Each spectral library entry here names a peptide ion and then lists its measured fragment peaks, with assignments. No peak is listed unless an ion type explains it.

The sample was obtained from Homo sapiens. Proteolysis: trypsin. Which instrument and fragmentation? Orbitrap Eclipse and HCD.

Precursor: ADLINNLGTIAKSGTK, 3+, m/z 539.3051
m=129.102;h=4 (y1-18),
m=147.113;h=2 (y1),
m=159.076;h=11 (a2),
m=187.071;h=19 (b2),
m=199.180;h=14 (int(LI-28)),
m=200.138;h=4 (int(AK)),
m=201.122;h=6 (int(DL-28)),
m=227.175;h=5 (int(LI)),
m=228.133;h=6 (int(IN)),
m=229.092;h=17 (int(NN)),
m=229.118;h=4 (int(DL)),
m=272.160;h=4 (a3),
m=300.155;h=31 (b3),
m=342.177;h=10 (int(INN)),
m=343.198;h=2 (int(GTIA)),
m=385.244;h=5 (a4),
m=392.213;h=7 (y4),
m=395.228;h=2 (b4-18),
m=413.239;h=5 (b4),
m=431.752;h=5 (y9^2+),
m=455.260;h=3 (int(LINN)),
m=477.283;h=15 (y14^3+),
m=477.617;h=17 (y14^3+ M+1),
m=488.295;h=3 (y10^2+),
m=520.309;h=4 (y5),
m=533.635;h=3 (p-17^3+),
m=545.317;h=10 (y11^2+),
m=591.346;h=10 (y6),
m=593.334;h=5 (y12-18^2+),
m=593.826;h=10 (y12-17^2+),
m=602.338;h=100 (y12^2+),
m=650.368;h=4 (y13-17^2+),
m=658.880;h=66 (y13^2+),
m=704.430;h=7 (y7),
m=715.421;h=36 (y14^2+),
m=772.936;h=10 (y15^2+),
m=773.437;h=12 (y15^2+ M+1),
m=805.477;h=7 (y8),
m=844.490;h=3 (y9-18),
m=862.499;h=34 (y9),
m=975.583;h=9 (y10),
m=1089.625;h=4 (y11),
m=1186.638;h=2 (y12-17),
m=1203.669;h=4 (y12)
Reliability: confident, 99%

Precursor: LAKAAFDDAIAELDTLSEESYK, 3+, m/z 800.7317
m=120.080;h=36 (imm F),
m=129.102;h=31 (y1-18),
m=147.112;h=24 (y1),
m=173.092;h=16 (int(AE-28)),
m=201.086;h=23 (int(AE)),
m=225.123;h=61 (int(EL-18)),
m=229.118;h=16 (int(LD)),
m=243.133;h=39 (int(EL)),
m=397.206;h=29 (y3),
m=452.231;h=13 (b9^2+),
m=508.773;h=12 (b10^2+),
m=526.248;h=22 (y4),
m=608.812;h=26 (b12^2+),
m=655.293;h=20 (y5),
m=742.324;h=100 (y6),
m=773.388;h=18 (b15^2+),
m=832.418;h=22 (b8),
m=855.406;h=31 (y7),
m=903.455;h=65 (b9),
m=956.456;h=35 (y8),
m=1016.540;h=33 (b10),
m=1053.468;h=13 (y9-18),
m=1071.481;h=89 (y9),
m=1184.566;h=35 (y10),
m=1216.624;h=20 (b12),
m=1313.605;h=32 (y11),
m=1384.636;h=33 (y12)
Reliability: confident, 99%